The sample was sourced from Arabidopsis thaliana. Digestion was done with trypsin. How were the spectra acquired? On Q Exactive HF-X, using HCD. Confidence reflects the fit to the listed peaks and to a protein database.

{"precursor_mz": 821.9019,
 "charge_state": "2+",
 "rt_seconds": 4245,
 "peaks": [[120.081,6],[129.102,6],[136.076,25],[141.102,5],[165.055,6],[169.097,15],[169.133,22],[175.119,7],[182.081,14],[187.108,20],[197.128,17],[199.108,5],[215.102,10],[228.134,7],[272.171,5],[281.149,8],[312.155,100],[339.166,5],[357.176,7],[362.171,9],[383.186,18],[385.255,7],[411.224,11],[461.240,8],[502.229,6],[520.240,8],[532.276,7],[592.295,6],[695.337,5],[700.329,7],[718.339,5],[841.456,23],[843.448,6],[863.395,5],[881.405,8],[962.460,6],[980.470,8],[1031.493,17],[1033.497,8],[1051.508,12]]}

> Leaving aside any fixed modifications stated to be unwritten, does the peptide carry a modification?
No, none.

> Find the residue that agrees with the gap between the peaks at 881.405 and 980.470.
They sit 99.065 apart, and that matches valine (V) (residue mass 99.068).

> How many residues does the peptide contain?
Residue count: 15.

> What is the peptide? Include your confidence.
YPTGTPTYVAPVDVY
Confidence in the match: 99%

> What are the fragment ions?
182.081: y1, 281.149: y2, 592.295: y5, 362.171: b3, 520.240: b5, 718.339: b7, 881.405: b8, 980.470: b9, 1051.508: b10, 502.229: b5-H2O, 700.329: b7-H2O, 863.395: b8-H2O, 962.460: b9-H2O, 1033.497: b10-H2O, 312.155: PVD internal, 357.176: PTGT internal, 411.224: PVDV internal, 461.240: PTYV internal, 532.276: PTYVA internal, 136.076: Y immonium

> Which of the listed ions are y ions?
y1, y2 and y5.